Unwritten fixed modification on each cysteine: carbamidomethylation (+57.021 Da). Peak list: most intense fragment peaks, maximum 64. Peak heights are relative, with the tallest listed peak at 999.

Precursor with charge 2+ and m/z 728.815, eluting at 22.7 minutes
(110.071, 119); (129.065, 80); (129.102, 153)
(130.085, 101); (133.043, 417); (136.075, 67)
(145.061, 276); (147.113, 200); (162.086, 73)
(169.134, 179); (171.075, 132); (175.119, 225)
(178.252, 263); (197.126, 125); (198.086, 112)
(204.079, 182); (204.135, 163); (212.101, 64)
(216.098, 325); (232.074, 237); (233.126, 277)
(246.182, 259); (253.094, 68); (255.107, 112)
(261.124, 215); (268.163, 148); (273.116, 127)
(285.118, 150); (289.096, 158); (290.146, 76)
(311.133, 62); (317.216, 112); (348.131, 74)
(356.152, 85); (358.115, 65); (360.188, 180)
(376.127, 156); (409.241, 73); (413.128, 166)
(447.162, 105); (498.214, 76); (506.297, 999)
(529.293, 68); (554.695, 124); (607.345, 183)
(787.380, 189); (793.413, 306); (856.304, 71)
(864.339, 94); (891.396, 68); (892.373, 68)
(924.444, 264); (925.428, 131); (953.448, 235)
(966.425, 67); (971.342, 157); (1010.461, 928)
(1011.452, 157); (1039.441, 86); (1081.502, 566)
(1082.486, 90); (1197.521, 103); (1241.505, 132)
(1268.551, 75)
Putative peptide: SGACAGCGETPYVK
Conf.: 99%
Backbone bonds with an ion: 11 of 13 | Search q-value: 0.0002 | Precursor neutral mass: 1455.615 Da | Stretches of unproven order: S1-G2, G8-E9
What each peak is:
129.065 → internal-GA
129.102 → y1-H2O
130.085 → y1-NH3
133.043 → imm C(cam)
136.075 → imm Y
145.061 → b2
147.113 → y1
198.086 → b3-H2O
204.079 → internal-AC-CO
216.098 → b3
232.074 → internal-AC
233.126 → internal-PY-CO
246.182 → y2
261.124 → internal-PY
289.096 → internal-GAC
348.131 → a4
358.115 → b4-H2O
376.127 → b4
409.241 → y3
447.162 → b5
506.297 → y4
607.345 → y5
793.413 → y7
953.448 → y8
1010.461 → y9
1081.502 → y10

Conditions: The origin of the sample is Moorella thermoacetica ATCC 39073. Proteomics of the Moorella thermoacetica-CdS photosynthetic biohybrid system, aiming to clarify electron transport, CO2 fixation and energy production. The proteins had been digested by trypsin. Data were collected with HCD fragmentation on Orbitrap Fusion Lumos.